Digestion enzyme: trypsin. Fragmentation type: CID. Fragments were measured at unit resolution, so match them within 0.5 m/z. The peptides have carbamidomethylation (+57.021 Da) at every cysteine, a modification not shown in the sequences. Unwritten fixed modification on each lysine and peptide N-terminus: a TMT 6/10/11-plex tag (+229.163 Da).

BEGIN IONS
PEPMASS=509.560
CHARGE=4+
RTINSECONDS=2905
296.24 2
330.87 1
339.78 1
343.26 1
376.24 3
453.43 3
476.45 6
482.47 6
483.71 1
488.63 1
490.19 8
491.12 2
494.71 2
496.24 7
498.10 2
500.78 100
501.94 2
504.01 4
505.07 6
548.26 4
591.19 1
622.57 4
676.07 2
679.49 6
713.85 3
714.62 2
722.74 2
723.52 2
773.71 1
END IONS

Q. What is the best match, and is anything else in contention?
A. KVAEIPFNSTNK, probability 0.99

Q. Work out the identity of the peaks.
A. 376.24 -> y1; 490.19 -> y2; 491.12 -> y2 isotope; 500.78 -> b5^2+; 505.07 -> parent-18^4+; 622.57 -> b7^2+; 679.49 -> b8^2+; 713.85 -> b9-18^2+